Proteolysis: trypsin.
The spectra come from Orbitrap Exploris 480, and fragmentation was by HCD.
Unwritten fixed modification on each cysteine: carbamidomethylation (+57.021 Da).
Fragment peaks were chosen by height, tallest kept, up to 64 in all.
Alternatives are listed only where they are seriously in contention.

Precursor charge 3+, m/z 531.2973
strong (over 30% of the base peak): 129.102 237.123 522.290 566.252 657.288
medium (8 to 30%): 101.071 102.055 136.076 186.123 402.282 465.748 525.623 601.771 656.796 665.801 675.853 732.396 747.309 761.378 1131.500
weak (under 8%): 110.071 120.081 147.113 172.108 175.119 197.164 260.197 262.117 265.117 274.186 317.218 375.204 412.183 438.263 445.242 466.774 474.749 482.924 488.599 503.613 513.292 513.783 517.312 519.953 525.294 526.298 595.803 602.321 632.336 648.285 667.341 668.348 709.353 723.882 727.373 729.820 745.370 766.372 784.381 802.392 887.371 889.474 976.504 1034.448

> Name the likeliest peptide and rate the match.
{"KLFNLSKEDDVRK": "very high"}

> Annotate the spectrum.
imm(E) 102.055
imm(F) 120.081
y1-H2O 129.102
y1 147.113
b3-H2O++ 186.123
int LFN 375.204
y3 402.282
y7++ 445.242
y12+++ 488.599
y4 517.312
precursor-H2O+++ 525.294
precursor-NH3+++ 525.623
b10++ 595.803
y10++ 602.321
y5 632.336
y11-NH3++ 667.341
y11++ 675.853
y12-NH3++ 723.882
y12++ 732.396
y6 761.378
y7 889.474
y8 976.504